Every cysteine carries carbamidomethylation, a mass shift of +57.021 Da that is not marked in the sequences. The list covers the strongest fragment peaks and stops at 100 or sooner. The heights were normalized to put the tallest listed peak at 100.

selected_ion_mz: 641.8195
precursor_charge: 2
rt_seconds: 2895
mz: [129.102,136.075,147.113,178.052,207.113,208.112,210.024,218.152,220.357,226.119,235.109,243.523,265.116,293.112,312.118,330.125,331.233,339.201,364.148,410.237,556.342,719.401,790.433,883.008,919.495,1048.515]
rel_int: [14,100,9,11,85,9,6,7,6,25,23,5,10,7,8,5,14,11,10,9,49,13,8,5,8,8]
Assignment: AYEEAYPQIAK, almost certain
Modifications: none; Molecular formula: C59H87N13O19; Precursor error: +0.3 ppm; Bonds covered: 8 of 10; Protein: Glycosyl hydrolase, family 31 (SP_0312, A0A0H2UNJ3); Location: 216-226; Protein's organism: Streptococcus pneumoniae; Precursor neutral mass: 1281.624 Da; Order taken from the database: A1-Y2, P7-Q8
Ion assignments: 147.113 -> y1+ | 218.152 -> y2+ | 331.233 -> y3+ | 556.342 -> y5+ | 719.401 -> y6+ | 790.433 -> y7+ | 919.495 -> y8+ | 1048.515 -> y9+ | 235.109 -> b2+ | 364.148 -> b3+ | 129.102 -> y1-H2O+ | 207.113 -> a2+ | 226.119 -> internal PQ | 265.116 -> internal YE-CO | 293.112 -> internal YE | 339.201 -> internal PQI | 410.237 -> internal PQIA | 136.075 -> immonium Y

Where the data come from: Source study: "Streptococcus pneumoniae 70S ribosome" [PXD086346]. Sample source (organism): Streptococcus pneumoniae TIGR4. Recorded for this sample: strain: TIGR4; material: purified 70S ribosome; extract: in-gel trypsin digest, three gel slices. Protein cleavage by trypsin. Spectra were acquired on Q Exactive HF.